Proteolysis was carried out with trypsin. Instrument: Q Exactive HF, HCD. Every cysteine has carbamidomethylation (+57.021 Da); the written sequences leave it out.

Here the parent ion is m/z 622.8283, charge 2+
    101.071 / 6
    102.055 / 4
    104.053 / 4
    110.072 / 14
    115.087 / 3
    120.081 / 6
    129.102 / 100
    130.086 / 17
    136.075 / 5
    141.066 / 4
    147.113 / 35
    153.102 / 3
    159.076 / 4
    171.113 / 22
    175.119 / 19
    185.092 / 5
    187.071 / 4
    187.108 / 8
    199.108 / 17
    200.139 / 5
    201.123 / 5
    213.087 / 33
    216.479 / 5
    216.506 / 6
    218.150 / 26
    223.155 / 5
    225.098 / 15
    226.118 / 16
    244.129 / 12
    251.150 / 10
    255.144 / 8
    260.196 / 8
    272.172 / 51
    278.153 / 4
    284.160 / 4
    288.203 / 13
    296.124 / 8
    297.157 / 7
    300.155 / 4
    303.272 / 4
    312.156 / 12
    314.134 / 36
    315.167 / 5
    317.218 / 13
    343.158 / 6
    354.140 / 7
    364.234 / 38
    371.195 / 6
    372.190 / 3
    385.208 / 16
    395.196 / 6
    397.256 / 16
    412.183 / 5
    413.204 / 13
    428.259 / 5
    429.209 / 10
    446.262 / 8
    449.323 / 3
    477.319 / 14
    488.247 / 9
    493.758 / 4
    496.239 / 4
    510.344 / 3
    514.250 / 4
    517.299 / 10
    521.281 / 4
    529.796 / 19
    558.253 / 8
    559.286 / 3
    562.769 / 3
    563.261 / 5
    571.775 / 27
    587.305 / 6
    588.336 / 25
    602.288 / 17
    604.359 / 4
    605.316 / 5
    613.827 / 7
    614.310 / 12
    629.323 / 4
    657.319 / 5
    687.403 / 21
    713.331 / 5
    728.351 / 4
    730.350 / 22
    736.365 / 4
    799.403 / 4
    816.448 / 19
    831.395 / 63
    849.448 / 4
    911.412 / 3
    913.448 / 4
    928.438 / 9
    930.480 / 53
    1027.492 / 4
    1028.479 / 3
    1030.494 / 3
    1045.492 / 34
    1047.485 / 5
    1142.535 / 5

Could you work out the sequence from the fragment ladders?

The precursor, m/z 622.8283 with charge state 2+, has neutral mass 1243.642 Da.

y fragments, read from the C-terminus, starting with one water and one proton (19.018):
y1 147.113: +128.095 = K
y2 218.150: +71.037 = A
y3 317.218: +99.068 = V
y4 446.262: +129.044 = E
y5 517.299: +71.037 = A
y6 588.336: +71.037 = A
y7 687.403: +99.067 = V
y8 816.448: +129.045 = E
y9 930.480: +114.032 = N
Gap between the last y ion and the whole peptide (MH+): 314.17 = a gap consistent with K + W

b-ion ladder, read starting at the N-terminus, from a single proton (1.007):
b(n) 187.071: +186.064 = a gap consistent with W, or A + D, or E + G
b(n) 315.167: +128.096 = K
b(n) 429.209: +114.042 = N
b(n) 558.253: +129.044 = E
b(n) 657.319: +99.066 = V
b(n) 728.351: +71.032 = A
b(n) 799.403: +71.052 = A
b(n) 928.438: +129.035 = E
The last b ion falls 298.20 short of MH+ minus water, which corresponds to a gap, not read here

So far the sequence reads <186.064>KNEVAAEVAK, with masses in place of the unread parts.

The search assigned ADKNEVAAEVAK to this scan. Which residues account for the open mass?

The gap of 186.064 is AD, calculated 186.064.
Calculated mass 1243.641 Da; observed 1243.642 Da.

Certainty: very strong, 99%
Labelled peaks:
- E immonium, 102.055
- y1-H2O, 129.102
- y1-NH3, 130.086
- y1, 147.113
- a2, 159.076
- b2, 187.071
- y2-H2O, 200.139
- y2-NH3, 201.123
- y2, 218.150
- b3-H2O, 297.157
- EVA internal, 300.155
- b3, 315.167
- y3, 317.218
- NEV internal, 343.158
- EVAA internal, 371.195
- KNE internal, 372.190
- b4-NH3, 412.183
- b4, 429.209
- y4, 446.262
- y5, 517.299
- y10-NH3 2+, 521.281
- y10 2+, 529.796
- b5, 558.253
- y11 2+, 587.305
- y6, 588.336
- precursor-H2O 2+, 613.827
- precursor-NH3 2+, 614.310
- a6, 629.323
- b6, 657.319
- y7, 687.403
- b7, 728.351
- b8, 799.403
- y8, 816.448
- b9-NH3, 911.412
- b9, 928.438
- y9, 930.480
Probably co-isolated: TPDVTQNSEPR, charge 2, m/z 622.30; its peaks: y1 175.119, b2 199.108, y2 272.172, b3 314.134, b4 413.204, y4 488.247, b5 514.250, y5 602.288, y6 730.350, y7 831.395, y9 1045.492